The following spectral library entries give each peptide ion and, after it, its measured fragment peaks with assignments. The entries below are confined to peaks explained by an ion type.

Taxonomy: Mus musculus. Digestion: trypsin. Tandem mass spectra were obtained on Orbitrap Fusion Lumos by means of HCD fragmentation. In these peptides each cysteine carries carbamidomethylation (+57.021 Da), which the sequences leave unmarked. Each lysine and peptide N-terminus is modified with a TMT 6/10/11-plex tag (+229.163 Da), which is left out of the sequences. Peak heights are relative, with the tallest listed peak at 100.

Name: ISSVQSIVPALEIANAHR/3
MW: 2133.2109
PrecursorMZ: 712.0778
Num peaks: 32
141.102 9 internal-PA-CO
169.097 15 internal-PA
175.119 10 y1
230.170 8 intact tag
282.181 5 internal-PAL
312.178 5 y2
343.254 6 b1
411.224 8 internal-PALE
430.286 5 b2
497.258 5 y4
499.308 7 b3-H2O
517.318 30 b3
568.295 13 y5
588.392 8 a4
598.376 5 b4-H2O
616.387 43 b4
681.379 20 y6
744.446 30 b5
803.483 6 a6
810.422 17 y7
813.467 48 b6-H2O
831.477 59 b6
916.566 5 a7
923.506 15 y8
926.551 11 b7-H2O
944.562 15 b7
994.543 14 y9
1043.630 10 b8
1074.574 8 y10-NH3
1091.596 81 y10
1092.598 100 y10 iso1
1190.663 6 y11
ID confidence: 99%

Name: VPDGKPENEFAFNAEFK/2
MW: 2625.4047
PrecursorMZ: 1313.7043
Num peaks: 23
230.170 100 intact tag
301.244 30 a1
329.239 29 b1
376.276 18 y1
387.292 4 internal-GK-CO
415.287 8 internal-GK
523.344 20 y2
541.319 21 b3
627.367 17 internal-PDGK
652.387 10 y3
723.424 10 y4
837.467 10 y5
853.462 3 internal-PDGKPE
927.604 12 a5
955.598 14 b5
967.506 4 y6-NH3
984.535 8 y6
1043.554 5 y14^2+
1055.573 7 y7
1149.595 3 y16^2+
1202.641 7 y8
1671.822 10 y12
1672.825 20 y12 iso1
ID confidence: 99%

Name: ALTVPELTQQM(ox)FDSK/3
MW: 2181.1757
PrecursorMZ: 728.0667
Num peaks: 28
199.108 8 internal-PE-CO
227.102 25 internal-PE
230.113 6 internal-TQ
230.170 23 intact tag
273.212 4 a1
301.207 15 b1
340.187 10 internal-PEL
376.276 18 y1
414.291 18 b2
463.308 58 y2
487.344 5 a3
497.329 13 b3-H2O
515.339 66 b3
578.335 35 y3
586.412 13 a4
596.397 27 b4-H2O
614.407 100 b4
725.403 39 y4
808.440 24 y5-CH4SO
812.508 9 a6
840.502 54 b6
872.437 7 y5
936.498 7 y6-CH4SO
937.501 8 y6-CH4SO iso1
953.586 13 b7
1000.497 5 y6
1036.625 5 b8-H2O
1054.634 7 b8
ID confidence: 99%

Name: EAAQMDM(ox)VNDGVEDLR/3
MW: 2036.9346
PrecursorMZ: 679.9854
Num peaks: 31
158.092 5 y1-NH3
175.119 22 y1
230.077 5 internal-ND
230.170 10 intact tag
247.075 11 internal-MD
263.070 17 internal-DM(ox)
271.177 6 y2-NH3
288.203 96 y2
331.218 5 a1
359.213 14 b1
394.110 6 internal-MDM(ox)
402.255 5 a2
403.230 9 y3
430.250 35 b2
473.292 8 a3
501.287 69 b3
532.273 10 y4
601.351 14 a4
629.346 100 b4
631.343 6 y5
688.362 47 y6
743.360 5 b5-NH3
760.386 18 b5
803.389 21 y7
858.388 6 b6-NH3
875.412 65 b6
900.407 13 y8-NH3
917.431 41 y8
958.450 8 b7-CH4SO
1016.500 13 y9
1022.447 10 b7
ID confidence: 99%